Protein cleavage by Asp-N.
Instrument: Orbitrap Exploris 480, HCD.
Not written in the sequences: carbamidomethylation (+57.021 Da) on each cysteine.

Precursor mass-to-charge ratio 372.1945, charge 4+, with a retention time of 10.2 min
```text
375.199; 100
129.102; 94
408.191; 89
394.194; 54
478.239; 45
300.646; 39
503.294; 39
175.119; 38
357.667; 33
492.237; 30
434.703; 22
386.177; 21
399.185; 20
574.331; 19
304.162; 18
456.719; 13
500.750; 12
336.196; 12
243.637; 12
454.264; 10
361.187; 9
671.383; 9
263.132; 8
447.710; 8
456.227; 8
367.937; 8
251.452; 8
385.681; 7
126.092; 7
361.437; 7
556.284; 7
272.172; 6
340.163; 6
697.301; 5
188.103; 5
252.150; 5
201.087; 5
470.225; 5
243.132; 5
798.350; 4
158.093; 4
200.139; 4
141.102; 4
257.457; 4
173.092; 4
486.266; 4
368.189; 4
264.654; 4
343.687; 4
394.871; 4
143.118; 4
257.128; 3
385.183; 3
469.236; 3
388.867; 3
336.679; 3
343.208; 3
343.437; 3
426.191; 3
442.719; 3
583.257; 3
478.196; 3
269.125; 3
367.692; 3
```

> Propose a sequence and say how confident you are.
DRRGDNTPAKAER (near certain)

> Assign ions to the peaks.
158.093 -> y1-NH3, 173.092 -> int. AE-CO, 175.119 -> y1, 188.103 -> y3++, 200.139 -> int. AK, 201.087 -> int. AE, 243.132 -> b4++, 243.637 -> y4-NH3++, 252.150 -> y4++, 300.646 -> b5++, 304.162 -> y2, 336.196 -> y6++, 343.437 -> y12++++, 343.687 -> y12++++ isotope, 357.667 -> b6++, 367.692 -> prec-H2O++++, 367.937 -> prec-NH3++++, 368.189 -> prec-NH3++++ isotope, 375.199 -> y3, 394.871 -> b11+++, 399.185 -> b7-H2O++, 408.191 -> b7++, 447.710 -> b8-H2O++, 456.719 -> b8++, 486.266 -> y4-NH3, 492.237 -> b9++, 503.294 -> y4, 556.284 -> b10++, 574.331 -> y5, 583.257 -> b5-NH3, 671.383 -> y6, 697.301 -> b6-NH3, 798.350 -> b7-NH3